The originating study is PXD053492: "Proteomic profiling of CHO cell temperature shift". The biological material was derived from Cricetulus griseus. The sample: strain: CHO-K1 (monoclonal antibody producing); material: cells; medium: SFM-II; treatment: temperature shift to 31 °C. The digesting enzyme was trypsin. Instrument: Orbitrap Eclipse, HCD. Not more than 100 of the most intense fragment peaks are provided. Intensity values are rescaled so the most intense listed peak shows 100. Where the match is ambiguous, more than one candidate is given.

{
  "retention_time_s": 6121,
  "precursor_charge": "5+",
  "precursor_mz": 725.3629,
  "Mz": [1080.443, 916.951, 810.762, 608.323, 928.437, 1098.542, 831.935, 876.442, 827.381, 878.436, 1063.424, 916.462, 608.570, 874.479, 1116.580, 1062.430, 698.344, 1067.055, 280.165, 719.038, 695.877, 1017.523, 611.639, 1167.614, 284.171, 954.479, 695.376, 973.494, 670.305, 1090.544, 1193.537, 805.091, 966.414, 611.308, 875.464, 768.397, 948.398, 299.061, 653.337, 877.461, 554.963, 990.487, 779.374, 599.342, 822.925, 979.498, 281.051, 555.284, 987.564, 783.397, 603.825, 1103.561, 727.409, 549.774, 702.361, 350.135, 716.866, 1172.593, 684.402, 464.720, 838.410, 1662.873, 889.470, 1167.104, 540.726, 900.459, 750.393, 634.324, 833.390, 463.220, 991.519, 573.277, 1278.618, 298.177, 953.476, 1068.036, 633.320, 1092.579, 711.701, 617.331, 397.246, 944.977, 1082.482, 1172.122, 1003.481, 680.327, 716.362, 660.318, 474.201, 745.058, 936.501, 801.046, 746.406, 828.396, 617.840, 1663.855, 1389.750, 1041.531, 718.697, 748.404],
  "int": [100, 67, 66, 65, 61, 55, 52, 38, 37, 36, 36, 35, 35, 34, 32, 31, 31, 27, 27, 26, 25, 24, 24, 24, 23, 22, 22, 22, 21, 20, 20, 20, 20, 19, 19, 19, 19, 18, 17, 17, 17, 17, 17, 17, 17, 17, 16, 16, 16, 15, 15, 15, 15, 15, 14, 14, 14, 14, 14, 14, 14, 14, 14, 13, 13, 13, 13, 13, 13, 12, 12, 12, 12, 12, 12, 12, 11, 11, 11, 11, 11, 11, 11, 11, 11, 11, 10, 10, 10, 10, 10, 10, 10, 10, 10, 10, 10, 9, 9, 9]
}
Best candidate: EDSKLDYDNIPTVVFSHPPIGTVGLTEDEAVHK
Conf.: near certain, 99%
PTMs: none; Molecular formula: C161H248N40O55; Mass error: -1.6 ppm; Bond coverage: 17 of 32; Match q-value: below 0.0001
Annotation:
280.165: PTV-H2O internal
284.171: y2
298.177: PTV internal
397.246: PTVV internal
464.720: y8²⁺
540.726: b9²⁺
549.774: y10²⁺
554.963: y16³⁺
555.284: b5-H2O
573.277: b5
670.305: b6-H2O
680.327: y6-H2O
698.344: y6
711.701: y20³⁺
783.397: y15²⁺
810.762: y23³⁺
822.925: y16-H2O²⁺
827.381: y7
831.935: y16²⁺
900.459: y17²⁺
928.437: y8
948.398: b8-H2O
966.414: b8
1017.523: y19²⁺
1041.531: y9
1062.430: b9-H2O
1063.424: b9-NH3
1067.055: y20²⁺
1080.443: b9
1098.542: y10
1116.580: y21²⁺
1167.104: y22²⁺
1167.614: y22²⁺ 13C
1193.537: b10
1662.873: y16
Looks chimeric with: GYELLFQPEVVR (2+), giving b3 350.135, b4 463.220, y6 727.409, y7 874.479, y8 987.564